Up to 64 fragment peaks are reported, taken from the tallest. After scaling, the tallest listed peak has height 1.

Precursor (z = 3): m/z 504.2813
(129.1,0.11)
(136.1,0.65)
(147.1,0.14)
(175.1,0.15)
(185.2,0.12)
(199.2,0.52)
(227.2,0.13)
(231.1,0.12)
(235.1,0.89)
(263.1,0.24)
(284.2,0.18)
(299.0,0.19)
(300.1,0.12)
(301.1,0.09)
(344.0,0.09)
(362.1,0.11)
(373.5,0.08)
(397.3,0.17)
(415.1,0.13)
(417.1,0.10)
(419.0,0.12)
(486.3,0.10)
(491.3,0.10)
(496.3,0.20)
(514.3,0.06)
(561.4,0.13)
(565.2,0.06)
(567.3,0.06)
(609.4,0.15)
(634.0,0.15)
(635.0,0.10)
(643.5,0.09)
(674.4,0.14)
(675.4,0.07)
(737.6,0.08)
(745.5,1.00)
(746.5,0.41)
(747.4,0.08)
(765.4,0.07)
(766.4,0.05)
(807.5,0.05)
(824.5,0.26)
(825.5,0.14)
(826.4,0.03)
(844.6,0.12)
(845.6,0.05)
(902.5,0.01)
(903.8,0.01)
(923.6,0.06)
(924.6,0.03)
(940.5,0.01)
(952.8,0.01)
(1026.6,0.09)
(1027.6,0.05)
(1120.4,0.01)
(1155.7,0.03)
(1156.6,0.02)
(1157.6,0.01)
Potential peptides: {"LIEECVSQIVLHK": 0.99}
Elemental formula: C67H115N17O20S; Calculated monoisotopic mass: 1509.8225 Da; Precursor mass error: -0.3 ppm; Intensity explained: 31%; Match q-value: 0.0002; Organism: Mus musculus; Precursor neutral mass: 1509.822 Da; Order not fixed by the main ion series: none
Assigned peaks: 199.2 a2, 824.5 y7, 496.3 y4, 284.2 y2, 397.3 y3, 634.0 y11-18^2+, 609.4 y5, 825.5 y7 iso1, 147.1 y1, 227.2 b2, 129.1 y1-18, 344.0 b6^2+, 1026.6 y9, 737.6 y6, 923.6 y8, 1027.6 y9 iso1, 807.5 y7-17, 1155.7 y10, 924.6 y8 iso1, 1156.6 y10 iso1, 902.5 b8

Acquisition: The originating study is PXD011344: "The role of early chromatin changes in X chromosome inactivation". The sample was prepared from Mus musculus. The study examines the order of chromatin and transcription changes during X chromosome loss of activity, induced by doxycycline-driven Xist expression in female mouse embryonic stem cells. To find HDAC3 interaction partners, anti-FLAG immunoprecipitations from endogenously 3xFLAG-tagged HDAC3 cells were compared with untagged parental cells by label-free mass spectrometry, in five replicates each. Digestion enzyme: trypsin. Data were collected with HCD fragmentation on Orbitrap Fusion. The fragment scans are low resolution (about ±0.5 m/z).